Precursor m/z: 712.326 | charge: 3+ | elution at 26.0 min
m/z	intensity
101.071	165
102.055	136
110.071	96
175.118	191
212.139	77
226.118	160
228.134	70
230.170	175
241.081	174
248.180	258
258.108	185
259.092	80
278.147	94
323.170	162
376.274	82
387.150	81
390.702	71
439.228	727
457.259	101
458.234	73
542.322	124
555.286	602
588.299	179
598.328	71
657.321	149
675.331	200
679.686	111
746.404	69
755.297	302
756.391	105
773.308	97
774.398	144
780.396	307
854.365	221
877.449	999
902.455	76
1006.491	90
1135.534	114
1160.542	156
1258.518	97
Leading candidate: (tmt)-TGS(ph)MSVQEEPPQPGPER (70%) or (tmt)-T(ph)GSMSVQEEPPQPGPER (25%)
Same sequence; the site is what is uncertain.
From protein: Probable E3 ubiquitin-protein ligase HERC1 isoform X1 (herc1, A0A8M9Q2F0)
Position in protein: 1395-1411
Protein's organism: Danio rerio
Peak labels, assuming the first: imm Q (101.071) | imm E (102.055) | y1 (175.118) | PQ internal (226.118) | VQ internal (228.134) | cleaved tag (230.170) | EE-H2O internal (241.081) | QE internal (258.108) | EE internal (259.092) | y5++ (278.147) | PPQ internal (323.170) | QEE internal (387.150) | y7++ (390.702) | y8++ (439.228) | b3-H3PO4 (457.259) | y4 (458.234) | y5 (555.286) | b4-H3PO4 (588.299) | b5-H3PO4 (675.331) | b5-H2O (755.297) | b5 (773.308) | b6-H3PO4 (774.398) | y7 (780.396) | b6-H2O (854.365) | y8 (877.449) | b7-H3PO4 (902.455) | y9 (1006.491) | y10 (1135.534) | b9-H3PO4 (1160.542) | b9 (1258.518)

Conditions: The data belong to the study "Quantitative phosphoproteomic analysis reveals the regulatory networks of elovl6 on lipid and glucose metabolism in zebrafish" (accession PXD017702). The sample was sourced from Danio rerio. The sample: material: liver; extract: IMAC phosphopeptide enrichment; tmt mix: wild type and elovl6 knockout livers. Proteins were subjected to digestion with trypsin. MS2 spectra: HCD, acquired on Q Exactive Plus.